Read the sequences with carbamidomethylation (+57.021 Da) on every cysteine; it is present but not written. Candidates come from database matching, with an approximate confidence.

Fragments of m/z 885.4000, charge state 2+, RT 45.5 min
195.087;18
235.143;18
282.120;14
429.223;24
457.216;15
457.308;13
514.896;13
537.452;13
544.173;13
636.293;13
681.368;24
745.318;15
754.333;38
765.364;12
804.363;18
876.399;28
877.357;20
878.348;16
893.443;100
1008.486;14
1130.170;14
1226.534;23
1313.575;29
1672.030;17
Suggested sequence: YVGHSMSDPDSQYRK
Estimated confidence: 0.90
PTMs: none; Elemental formula: C75H112N22O26S; Precursor error: +0.9 ppm; Matched intensity: 73%; Backbone bonds with an ion: 6 of 14; Observed mass: 1768.785 Da
Marked peaks: internal-GH = 195.087, a2 = 235.143, internal-GHS = 282.120, a4 = 429.223, b4 = 457.216, y5 = 681.368, y13-18^2+ = 745.318, y13^2+ = 754.333, p-18^2+ = 876.399, b8 = 877.357, y7 = 893.443, y8 = 1008.486, y10 = 1226.534, y11 = 1313.575

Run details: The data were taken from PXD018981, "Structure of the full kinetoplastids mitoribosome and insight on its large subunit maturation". The study's record names Leishmania tarentolae and Trypanosoma cruzi cruzi. Cryo-EM study of mitoribosomes purified from the kinetoplastid parasites Leishmania tarentolae and Trypanosoma cruzi. Proteomics of the purified mitoribosome samples identifies their protein composition. The two species are analysed separately, without a treatment comparison. Cleaved with trypsin. Instrument used: Q Exactive.